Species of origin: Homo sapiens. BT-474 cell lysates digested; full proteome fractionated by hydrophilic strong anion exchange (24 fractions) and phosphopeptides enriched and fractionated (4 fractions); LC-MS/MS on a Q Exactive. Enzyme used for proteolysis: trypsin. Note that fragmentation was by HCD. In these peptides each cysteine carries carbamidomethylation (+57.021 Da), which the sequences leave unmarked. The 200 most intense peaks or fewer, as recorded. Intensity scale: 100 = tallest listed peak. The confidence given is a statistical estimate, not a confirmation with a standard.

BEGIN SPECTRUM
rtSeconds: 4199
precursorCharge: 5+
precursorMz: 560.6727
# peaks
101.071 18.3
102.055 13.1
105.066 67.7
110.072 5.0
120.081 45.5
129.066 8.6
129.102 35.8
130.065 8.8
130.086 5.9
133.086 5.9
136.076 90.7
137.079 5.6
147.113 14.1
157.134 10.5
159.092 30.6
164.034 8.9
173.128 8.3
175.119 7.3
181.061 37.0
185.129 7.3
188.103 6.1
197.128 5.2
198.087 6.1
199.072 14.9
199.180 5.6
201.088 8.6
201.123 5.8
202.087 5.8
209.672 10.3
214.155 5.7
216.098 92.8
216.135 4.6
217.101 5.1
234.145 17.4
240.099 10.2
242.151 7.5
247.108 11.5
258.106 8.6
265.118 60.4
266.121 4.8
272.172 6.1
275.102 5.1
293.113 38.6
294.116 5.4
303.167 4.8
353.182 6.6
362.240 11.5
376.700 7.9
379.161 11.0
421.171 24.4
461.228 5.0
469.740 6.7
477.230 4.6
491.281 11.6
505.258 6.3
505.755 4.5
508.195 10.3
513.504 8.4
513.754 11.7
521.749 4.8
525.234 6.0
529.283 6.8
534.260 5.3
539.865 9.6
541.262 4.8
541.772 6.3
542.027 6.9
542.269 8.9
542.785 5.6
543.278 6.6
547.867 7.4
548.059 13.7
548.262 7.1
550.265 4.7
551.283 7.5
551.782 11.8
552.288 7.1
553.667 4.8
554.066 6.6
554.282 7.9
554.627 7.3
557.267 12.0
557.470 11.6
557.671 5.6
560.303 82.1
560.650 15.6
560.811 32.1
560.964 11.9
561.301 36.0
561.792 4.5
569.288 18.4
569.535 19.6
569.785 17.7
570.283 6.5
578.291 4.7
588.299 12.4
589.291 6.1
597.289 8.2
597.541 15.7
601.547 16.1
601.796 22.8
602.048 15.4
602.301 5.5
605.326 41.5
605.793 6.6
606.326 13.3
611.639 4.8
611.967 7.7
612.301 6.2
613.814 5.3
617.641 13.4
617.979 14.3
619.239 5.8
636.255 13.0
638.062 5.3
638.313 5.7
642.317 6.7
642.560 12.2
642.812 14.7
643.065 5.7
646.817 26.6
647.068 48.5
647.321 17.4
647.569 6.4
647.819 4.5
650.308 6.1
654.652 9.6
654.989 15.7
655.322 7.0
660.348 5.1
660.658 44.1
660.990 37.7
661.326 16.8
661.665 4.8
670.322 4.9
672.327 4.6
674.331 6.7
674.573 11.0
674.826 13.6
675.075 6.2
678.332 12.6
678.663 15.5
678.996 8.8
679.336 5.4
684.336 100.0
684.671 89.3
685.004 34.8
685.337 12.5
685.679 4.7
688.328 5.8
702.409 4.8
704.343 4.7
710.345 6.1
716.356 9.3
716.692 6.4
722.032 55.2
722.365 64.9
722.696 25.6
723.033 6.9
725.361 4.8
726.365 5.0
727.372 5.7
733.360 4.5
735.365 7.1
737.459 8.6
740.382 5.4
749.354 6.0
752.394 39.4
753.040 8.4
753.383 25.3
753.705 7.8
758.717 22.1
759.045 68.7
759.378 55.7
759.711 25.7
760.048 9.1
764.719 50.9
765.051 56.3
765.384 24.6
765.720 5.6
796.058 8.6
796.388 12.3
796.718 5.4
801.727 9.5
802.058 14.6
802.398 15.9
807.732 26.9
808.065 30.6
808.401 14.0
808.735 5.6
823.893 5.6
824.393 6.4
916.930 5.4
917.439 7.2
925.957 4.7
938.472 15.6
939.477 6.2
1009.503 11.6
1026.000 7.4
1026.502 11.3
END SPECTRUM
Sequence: SQYEQLAEQNRKDAEAWFNEKSK - 99%
Calculated mass: 2798.3260 Da
Mass error: +0.4 ppm
Peaks accounted for: 147.113 [y1]; 234.145 [y2]; 362.240 [y3]; 491.281 [y4]; 605.326 [y5]; 303.167 [y5^2]; 752.394 [y6]; 376.700 [y6^2]; 938.472 [y7]; 469.740 [y7^2]; 1009.503 [y8]; 505.258 [y8^2]; 925.957 [y15^2]; 617.641 [y15^3]; 660.658 [y16^3]; 1026.000 [y17^2]; 684.336 [y17^3]; 722.032 [y18^3]; 764.719 [y19^3]; 807.732 [y20^3]; 216.098 [b2]; 379.161 [b3]; 129.102 [y1-H2O]; 130.086 [y1-NH3]; 216.135 [y2-H2O]; 588.299 [y5-NH3]; 735.365 [y6-NH3]; 461.228 [y7-NH3^2]; 198.087 [b2-H2O]; 199.072 [b2-NH3]; 619.239 [b5-NH3]; 188.103 [a2]; 557.267 [prec-NH3^5]; 157.134 [internal LA-CO]; 185.129 [internal LA]; 201.088 [internal AE]; 214.155 [internal QL-CO]; 240.099 [internal EQ-H2O]; 242.151 [internal QL]; 258.106 [internal EQ]; 265.118 [internal YE-CO]; 275.102 [internal YE-H2O]; 293.113 [internal YE]; 421.171 [internal QYE]; 534.260 [internal YEQL]; 101.071 [immonium Q]; 102.055 [immonium E]; 120.081 [immonium F]; 136.076 [immonium Y]; 159.092 [immonium W]; 137.079 [immonium Y iso1]; 217.101 [b2 iso1]; 266.121 [internal YE-CO iso1]; 294.116 [internal YE iso1]; 505.755 [y8^2 iso1]; 557.470 [prec-NH3^5 iso1]; 557.671 [prec-NH3^5 iso2]; 606.326 [y5 iso1]; 617.979 [y15^3 iso1]; 660.990 [y16^3 iso1]; 661.326 [y16^3 iso2]; 661.665 [y16^3 iso3]; 684.671 [y17^3 iso1]; 685.004 [y17^3 iso2]; 685.337 [y17^3 iso3]; 722.365 [y18^3 iso1]; 722.696 [y18^3 iso2]; 723.033 [y18^3 iso3]; 765.051 [y19^3 iso1]; 765.384 [y19^3 iso2]; 765.720 [y19^3 iso3]; 808.065 [y20^3 iso1]; 808.401 [y20^3 iso2]; 808.735 [y20^3 iso3]; 939.477 [y7 iso1]; 1026.502 [y17^2 iso1]